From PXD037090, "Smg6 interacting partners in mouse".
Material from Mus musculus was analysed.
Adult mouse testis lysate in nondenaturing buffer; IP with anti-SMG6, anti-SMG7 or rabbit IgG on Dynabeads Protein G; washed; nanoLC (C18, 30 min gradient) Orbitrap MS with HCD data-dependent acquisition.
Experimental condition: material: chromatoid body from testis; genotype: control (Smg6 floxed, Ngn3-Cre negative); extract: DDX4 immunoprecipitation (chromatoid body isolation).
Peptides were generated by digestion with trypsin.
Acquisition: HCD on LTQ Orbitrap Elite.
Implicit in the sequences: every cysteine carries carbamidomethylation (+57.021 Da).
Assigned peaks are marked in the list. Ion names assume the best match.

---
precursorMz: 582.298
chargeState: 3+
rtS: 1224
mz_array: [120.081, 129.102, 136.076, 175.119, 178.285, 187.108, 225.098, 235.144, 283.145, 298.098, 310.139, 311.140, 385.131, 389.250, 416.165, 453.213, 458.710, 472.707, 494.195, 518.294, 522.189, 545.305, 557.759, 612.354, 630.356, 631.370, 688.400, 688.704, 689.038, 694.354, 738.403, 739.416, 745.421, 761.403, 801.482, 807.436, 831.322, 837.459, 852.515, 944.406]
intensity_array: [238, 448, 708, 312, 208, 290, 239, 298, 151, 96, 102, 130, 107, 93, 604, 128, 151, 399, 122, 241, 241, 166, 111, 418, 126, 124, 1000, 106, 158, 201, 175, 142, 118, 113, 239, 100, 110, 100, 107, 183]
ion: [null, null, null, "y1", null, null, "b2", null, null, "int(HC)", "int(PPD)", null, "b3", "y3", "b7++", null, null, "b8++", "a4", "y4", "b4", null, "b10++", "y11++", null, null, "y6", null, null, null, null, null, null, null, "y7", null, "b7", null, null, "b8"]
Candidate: SHCHPPDLLGLETLR
Confidence: firm
Other possibilities: n/a
Modifications: only the fixed ones | Theoretical neutral mass: 1743.8726 Da | Explained intensity: 51% | Observed mass: 1743.872 Da | Residues whose order the peaks leave open: S1-H2, P5-D7, T13-L14